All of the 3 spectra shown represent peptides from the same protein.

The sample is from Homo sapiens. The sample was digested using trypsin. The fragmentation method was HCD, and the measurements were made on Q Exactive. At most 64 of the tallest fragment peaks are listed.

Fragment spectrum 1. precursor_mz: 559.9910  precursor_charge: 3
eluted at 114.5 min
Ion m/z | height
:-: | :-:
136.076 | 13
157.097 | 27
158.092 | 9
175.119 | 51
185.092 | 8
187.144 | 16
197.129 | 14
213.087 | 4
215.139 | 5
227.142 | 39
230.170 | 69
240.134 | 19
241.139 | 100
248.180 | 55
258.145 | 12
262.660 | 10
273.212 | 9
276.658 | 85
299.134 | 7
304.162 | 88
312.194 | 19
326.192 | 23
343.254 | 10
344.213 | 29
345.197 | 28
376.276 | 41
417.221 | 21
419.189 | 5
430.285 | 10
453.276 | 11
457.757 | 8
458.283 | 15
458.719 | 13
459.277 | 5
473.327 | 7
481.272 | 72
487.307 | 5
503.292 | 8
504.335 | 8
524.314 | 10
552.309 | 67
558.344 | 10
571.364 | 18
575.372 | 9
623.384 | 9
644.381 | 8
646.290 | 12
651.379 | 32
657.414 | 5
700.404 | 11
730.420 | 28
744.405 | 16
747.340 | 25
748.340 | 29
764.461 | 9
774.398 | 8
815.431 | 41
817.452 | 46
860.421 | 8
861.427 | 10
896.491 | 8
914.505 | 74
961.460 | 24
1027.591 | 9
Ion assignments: 175.12 -> y1 +R, 503.29 -> y4 +QIS, 730.42 -> y7 +GGL, 817.45 -> y8 +S, 914.51 -> y9 +P, 457.76 -> y9++, 1027.59 -> y10 +L, 344.21 -> b1 +[TMT6plex]-N, 481.27 -> b2 +H, 241.14 -> b2++, 552.31 -> b3 +A, 276.66 -> b3++, 651.38 -> b4 +V, 326.19 -> b4++, 764.46 -> b5 +L, 158.09 -> y1-NH3, 896.49 -> y9-H2O, 700.40 -> b12-NH3++, 453.28 -> a2, 524.31 -> a3, 623.38 -> a4, 157.10 -> PS-CO internal, 185.09 -> PS internal, 299.13 -> PSGG internal, 230.17 -> intact tag
Match: [TMT6plex]-NHAVLPSGGLQISR
Match confidence: 0.99

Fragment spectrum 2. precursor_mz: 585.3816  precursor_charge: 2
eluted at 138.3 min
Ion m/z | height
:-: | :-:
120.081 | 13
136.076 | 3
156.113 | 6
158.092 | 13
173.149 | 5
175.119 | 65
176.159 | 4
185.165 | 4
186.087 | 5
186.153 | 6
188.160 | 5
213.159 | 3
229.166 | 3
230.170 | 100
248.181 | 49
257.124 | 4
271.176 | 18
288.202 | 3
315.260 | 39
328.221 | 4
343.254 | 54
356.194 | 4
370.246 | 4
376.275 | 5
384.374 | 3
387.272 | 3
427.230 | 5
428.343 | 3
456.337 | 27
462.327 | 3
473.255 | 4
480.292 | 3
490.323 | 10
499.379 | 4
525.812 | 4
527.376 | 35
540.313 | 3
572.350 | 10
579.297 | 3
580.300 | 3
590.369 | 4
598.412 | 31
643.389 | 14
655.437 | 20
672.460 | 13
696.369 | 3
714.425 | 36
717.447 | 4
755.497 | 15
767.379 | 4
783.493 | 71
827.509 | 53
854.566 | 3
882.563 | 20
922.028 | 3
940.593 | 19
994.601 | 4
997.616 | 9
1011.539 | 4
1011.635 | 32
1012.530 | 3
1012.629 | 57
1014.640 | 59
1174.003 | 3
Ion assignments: 175.12 -> y1 +R, 288.20 -> y2 +I, 387.27 -> y3 +V, 572.35 -> y5 +GQ, 643.39 -> y6 +A, 714.43 -> y7 +A, 827.51 -> y8 +L, 343.25 -> b1 +[TMT6plex]-L, 456.34 -> b2 +L, 527.38 -> b3 +A, 598.41 -> b4 +A, 655.44 -> b5 +G, 783.49 -> b6 +Q, 882.56 -> b7 +V, 158.09 -> y1-NH3, 271.18 -> y2-NH3, 370.25 -> y3-NH3, 315.26 -> a1, 428.34 -> a2, 499.38 -> a3, 755.50 -> a6, 854.57 -> a7, 185.17 -> VI-CO internal, 186.09 -> GQ internal, 213.16 -> VI internal, 257.12 -> AGQ internal, 356.19 -> AGQV internal, 230.17 -> intact tag
Match: [TMT6plex]-LLAAGQVIR
Match confidence: 0.99

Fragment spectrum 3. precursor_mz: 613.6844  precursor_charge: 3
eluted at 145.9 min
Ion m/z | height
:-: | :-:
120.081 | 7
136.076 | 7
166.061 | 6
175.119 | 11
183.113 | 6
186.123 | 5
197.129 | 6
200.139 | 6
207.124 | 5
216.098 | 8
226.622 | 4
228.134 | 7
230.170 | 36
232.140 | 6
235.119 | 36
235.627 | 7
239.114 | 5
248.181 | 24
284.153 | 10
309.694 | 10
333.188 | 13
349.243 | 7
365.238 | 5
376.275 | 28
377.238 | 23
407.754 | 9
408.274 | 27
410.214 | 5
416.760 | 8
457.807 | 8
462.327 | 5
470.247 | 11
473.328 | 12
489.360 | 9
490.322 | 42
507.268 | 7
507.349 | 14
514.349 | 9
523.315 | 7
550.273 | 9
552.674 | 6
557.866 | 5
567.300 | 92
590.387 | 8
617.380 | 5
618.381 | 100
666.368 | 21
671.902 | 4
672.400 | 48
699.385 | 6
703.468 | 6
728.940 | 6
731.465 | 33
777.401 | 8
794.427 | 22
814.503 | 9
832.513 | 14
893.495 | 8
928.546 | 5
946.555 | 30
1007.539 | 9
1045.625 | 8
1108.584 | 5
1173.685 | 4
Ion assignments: 175.12 -> y1 +R, 232.14 -> y2 +G, 333.19 -> y3 +T, 470.25 -> y4 +H, 235.63 -> y4++, 567.30 -> y5 +P, 284.15 -> y5++, 666.37 -> y6 +V, 794.43 -> y7 +Q, 893.50 -> y8 +V, 1007.54 -> y9 +N, 1108.58 -> y10 +T, 377.24 -> b1 +[TMT6plex]-F, 490.32 -> b2 +L, 618.38 -> b3 +Q, 731.47 -> b4 +I, 832.51 -> b5 +T, 946.56 -> b6 +N, 1045.63 -> b7 +V, 1173.69 -> b8 +Q, 226.62 -> y4-H2O++, 550.27 -> y5-NH3, 777.40 -> y7-NH3, 814.50 -> b5-H2O, 928.55 -> b6-H2O, 349.24 -> a1, 462.33 -> a2, 590.39 -> a3, 703.47 -> a4, 197.13 -> VP internal, 200.14 -> VQ-CO internal, 207.12 -> PH-CO internal, 216.10 -> TN internal, 228.13 -> VQ internal, 235.12 -> PH internal, 239.11 -> HT internal, 120.08 -> imm F, 230.17 -> intact tag
Match: [TMT6plex]-FLQITNVQVPHTGR
Match confidence: 0.99

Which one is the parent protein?
Hemicentin-1 (HMCN1, Q96RW7).